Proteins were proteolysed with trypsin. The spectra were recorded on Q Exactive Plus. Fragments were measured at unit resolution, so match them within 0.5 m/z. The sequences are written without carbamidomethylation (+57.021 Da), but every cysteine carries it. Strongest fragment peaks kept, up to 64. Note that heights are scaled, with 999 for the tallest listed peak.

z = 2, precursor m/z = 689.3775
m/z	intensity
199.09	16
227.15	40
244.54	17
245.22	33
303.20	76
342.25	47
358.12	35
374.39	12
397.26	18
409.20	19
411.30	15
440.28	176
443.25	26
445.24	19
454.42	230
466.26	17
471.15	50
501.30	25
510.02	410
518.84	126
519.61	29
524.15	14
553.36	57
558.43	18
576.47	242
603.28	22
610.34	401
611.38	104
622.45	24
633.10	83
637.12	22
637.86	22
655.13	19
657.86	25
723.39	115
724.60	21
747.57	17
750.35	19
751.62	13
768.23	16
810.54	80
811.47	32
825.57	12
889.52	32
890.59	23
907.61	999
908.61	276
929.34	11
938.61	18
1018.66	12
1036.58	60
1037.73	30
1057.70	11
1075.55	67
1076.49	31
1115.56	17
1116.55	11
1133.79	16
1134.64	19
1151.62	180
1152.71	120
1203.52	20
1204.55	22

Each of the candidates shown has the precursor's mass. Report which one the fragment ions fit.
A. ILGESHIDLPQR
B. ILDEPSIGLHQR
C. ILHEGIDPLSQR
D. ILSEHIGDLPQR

B
A count of matched b and y ions gives 9 for A, 22 for B, 9 for C and 9 for D.

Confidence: firm
Annotation: {"b2+": 227.15, "y2+": 303.20, "b3+": 342.25, "y3+": 440.28, "a4+": 443.25, "y8++": 454.42, "b4+": 471.15, "y9-H2O++": 510.02, "y9++": 518.84, "y4+": 553.36, "y10++": 576.47, "y5+": 610.34, "y5+ iso1": 611.38, "y11++": 633.10, "y6+": 723.39, "y7+": 810.54, "y7+ iso1": 811.47, "y8-H2O+": 889.52, "y8+": 907.61, "y8+ iso1": 908.61, "y9+": 1036.58, "y9+ iso1": 1037.73, "b10+": 1075.55, "b10+ iso1": 1076.49, "y10+": 1151.62, "y10+ iso1": 1152.71}